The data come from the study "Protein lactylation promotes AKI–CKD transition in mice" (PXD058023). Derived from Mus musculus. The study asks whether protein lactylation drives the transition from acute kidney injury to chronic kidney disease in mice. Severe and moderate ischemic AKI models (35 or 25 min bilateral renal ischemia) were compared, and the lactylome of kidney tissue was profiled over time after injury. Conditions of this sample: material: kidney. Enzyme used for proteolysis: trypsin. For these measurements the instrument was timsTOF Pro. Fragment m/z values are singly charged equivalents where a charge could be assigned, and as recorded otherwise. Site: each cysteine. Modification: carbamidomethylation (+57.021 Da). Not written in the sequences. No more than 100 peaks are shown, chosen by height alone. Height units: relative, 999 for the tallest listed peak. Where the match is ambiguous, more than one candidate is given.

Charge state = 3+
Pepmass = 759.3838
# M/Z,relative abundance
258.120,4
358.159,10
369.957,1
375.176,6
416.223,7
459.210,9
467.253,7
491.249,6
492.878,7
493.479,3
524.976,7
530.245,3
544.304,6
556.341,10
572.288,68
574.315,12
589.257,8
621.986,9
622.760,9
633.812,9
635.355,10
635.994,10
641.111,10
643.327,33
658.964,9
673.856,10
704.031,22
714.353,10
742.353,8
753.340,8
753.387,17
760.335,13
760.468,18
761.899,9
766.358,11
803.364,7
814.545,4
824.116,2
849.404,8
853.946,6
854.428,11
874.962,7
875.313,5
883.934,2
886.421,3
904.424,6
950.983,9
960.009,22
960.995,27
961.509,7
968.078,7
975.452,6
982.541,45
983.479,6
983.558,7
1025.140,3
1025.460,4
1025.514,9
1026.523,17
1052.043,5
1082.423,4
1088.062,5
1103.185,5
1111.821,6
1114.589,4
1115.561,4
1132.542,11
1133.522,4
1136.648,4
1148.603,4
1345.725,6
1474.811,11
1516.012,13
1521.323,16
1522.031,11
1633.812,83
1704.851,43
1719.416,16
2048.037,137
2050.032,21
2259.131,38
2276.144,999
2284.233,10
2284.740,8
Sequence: DIEK(+86.04)ACQSIYPLHDVFVR (weak)
Annotated peaks:
| m/z | ion |
|---|---|
| 358.159 | b3 |
| 572.288 | b4 |
| 635.355 | y5 |
| 643.327 | b5 |
| 753.387 | p-H2O^3 |
| 803.364 | b6 |
| 950.983 | y15-H2O^2 |
| 982.541 | y8 |
| 1345.725 | y11 |
| 1633.812 | y13 |
| 1704.851 | y14 |
| 2048.037 | y16 |
| 2276.144 | p |